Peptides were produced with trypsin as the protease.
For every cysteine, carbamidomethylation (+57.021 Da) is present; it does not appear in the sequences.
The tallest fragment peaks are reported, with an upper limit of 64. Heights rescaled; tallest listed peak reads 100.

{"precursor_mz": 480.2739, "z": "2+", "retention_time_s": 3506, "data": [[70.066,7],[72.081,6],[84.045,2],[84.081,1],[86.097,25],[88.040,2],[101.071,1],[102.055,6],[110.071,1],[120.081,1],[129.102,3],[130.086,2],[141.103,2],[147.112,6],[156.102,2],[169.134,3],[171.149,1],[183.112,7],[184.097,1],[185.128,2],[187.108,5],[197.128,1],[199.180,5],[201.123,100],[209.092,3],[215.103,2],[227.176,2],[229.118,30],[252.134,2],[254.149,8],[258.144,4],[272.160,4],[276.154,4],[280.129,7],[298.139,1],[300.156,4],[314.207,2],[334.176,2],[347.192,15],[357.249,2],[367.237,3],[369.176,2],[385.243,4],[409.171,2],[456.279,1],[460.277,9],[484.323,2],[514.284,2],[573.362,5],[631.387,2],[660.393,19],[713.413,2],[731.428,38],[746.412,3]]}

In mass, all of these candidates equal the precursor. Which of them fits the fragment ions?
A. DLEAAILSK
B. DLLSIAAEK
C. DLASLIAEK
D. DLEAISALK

C, that is, DLASLIAEK. b and y ions matched in the spectrum: 3 for A, 5 for B, 9 for C and 3 for D.

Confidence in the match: very strong
Marked peaks: {"201.123": "a2+", "731.428": "y7+", "229.118": "b2+", "86.097": "immonium L/I", "660.393": "y6+", "347.192": "y3+", "460.277": "y4+", "102.055": "immonium E", "147.112": "y1+", "573.362": "y5+", "199.180": "internal LI-CO", "272.160": "a3+", "258.144": "y2-H2O+", "276.154": "y2+", "385.243": "internal LASL", "300.156": "b3+", "129.102": "y1-H2O+", "314.207": "internal SLI", "369.176": "b4-H2O+", "713.413": "y7-H2O+", "84.045": "immonium E-H2O", "88.040": "a1+", "227.176": "internal LI", "130.086": "y1-NH3+", "185.128": "internal LA", "84.081": "immonium K-NH3"}